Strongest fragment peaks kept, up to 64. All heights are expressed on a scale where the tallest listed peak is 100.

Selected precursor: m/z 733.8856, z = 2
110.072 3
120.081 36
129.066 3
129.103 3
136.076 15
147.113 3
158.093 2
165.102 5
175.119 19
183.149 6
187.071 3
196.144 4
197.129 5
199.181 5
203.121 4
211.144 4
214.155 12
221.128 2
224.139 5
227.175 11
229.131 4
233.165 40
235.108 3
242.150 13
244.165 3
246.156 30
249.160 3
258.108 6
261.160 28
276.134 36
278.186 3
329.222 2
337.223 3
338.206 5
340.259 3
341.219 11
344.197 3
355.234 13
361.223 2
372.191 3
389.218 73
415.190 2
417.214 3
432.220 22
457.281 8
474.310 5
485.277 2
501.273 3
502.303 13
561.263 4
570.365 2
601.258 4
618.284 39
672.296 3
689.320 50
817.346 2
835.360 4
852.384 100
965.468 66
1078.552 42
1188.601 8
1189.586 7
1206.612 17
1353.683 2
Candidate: IFQLLYAGEGEAR
How sure: 99%
Elemental formula: C67H103N17O20
Bonds covered: 11 of 12
Neutral mass: 1465.757 Da
Marked peaks:
110.072 3 ?
120.081 36 imm F
129.066 3 internal AG
129.103 3 ?
136.076 15 imm Y
147.113 3 ?
158.093 2 y1-NH3
165.102 5 ?
175.119 19 y1
183.149 6 ?
187.071 3 internal GE
196.144 4 ?
197.129 5 ?
199.181 5 internal LL-CO
203.121 4 ?
211.144 4 ?
214.155 12 internal QL-CO
221.128 2 ?
224.139 5 ?
227.175 11 internal LL
229.131 4 y2-NH3
233.165 40 a2
235.108 3 internal YA
242.150 13 internal QL
244.165 3 ?
246.156 30 y2
249.160 3 ?
258.108 6 internal AGE
261.160 28 b2
276.134 36 internal FQ
278.186 3 ?
329.222 2 ?
337.223 3 ?
338.206 5 ?
340.259 3 ?
341.219 11 ?
344.197 3 ?
355.234 13 internal QLL
361.223 2 a3
372.191 3 b3-NH3
389.218 73 b3
415.190 2 y4-NH3
417.214 3 ?
432.220 22 y4
457.281 8 ?
474.310 5 a4
485.277 2 b4-NH3
501.273 3 ?
502.303 13 b4
561.263 4 y5
570.365 2 ?
601.258 4 y6-NH3
618.284 39 y6
672.296 3 y7-NH3
689.320 50 y7
817.346 2 ?
835.360 4 y8-NH3
852.384 100 y8
965.468 66 y9
1078.552 42 y10
1188.601 8 y11-H2O
1189.586 7 y11-NH3
1206.612 17 y11
1353.683 2 y12

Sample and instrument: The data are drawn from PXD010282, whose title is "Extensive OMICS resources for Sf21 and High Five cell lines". Species listed for the study: Spodoptera frugiperda and Trichoplusia ni. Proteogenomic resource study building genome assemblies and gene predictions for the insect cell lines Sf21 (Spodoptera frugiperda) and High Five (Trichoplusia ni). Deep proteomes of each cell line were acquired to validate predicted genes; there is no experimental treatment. The sample: strain: Sf21; material: cells; extract: tryptic peptides, high pH reversed-phase prefractionated; method: MaxQuant Andromeda peak list, HCD FTMS. Proteins were subjected to digestion with trypsin. These are deconvoluted peaks, so an ion of higher charge, the precursor included, can appear at its 1+ m/z.